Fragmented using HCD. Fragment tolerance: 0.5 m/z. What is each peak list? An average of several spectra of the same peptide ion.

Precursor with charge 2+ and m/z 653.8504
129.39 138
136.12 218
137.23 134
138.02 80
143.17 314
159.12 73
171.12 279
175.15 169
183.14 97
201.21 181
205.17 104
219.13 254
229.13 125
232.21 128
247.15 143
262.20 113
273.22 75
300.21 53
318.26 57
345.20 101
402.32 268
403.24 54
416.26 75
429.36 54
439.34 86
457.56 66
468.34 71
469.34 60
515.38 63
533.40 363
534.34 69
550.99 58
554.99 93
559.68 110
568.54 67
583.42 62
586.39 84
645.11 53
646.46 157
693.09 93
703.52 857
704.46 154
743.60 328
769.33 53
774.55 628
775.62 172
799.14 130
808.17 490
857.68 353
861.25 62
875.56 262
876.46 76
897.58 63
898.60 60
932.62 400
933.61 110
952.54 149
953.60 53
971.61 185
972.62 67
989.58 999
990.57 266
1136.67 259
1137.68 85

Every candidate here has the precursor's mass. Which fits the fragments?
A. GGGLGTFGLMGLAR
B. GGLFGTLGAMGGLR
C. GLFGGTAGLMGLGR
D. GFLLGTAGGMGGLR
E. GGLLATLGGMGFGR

C, that is, GLFGGTAGLMGLGR.

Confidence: high, 99%
Peak annotations: 175.15 [y1]; 232.21 [y2]; 345.20 [y3]; 402.32 [y4]; 533.40 [y5]; 646.46 [y6]; 703.52 [y7]; 774.55 [y8]; 875.56 [y9]; 932.62 [y10]; 989.58 [y11]; 1136.67 [y12]; 171.12 [b2]; 318.26 [b3]; 429.36 [y9-18(2+)]; 971.61 [y11-18]; 300.21 [b3-18]; 586.39 [b7-18]; 143.17 [a2]; 645.11 [prec-18(2+)]; 403.24 [y4 isotope]; 534.34 [y5 isotope]; 704.46 [y7 isotope]; 775.62 [y8 isotope]; 876.46 [y9 isotope]; 933.61 [y10 isotope]; 990.57 [y11 isotope]; 1137.68 [y12 isotope]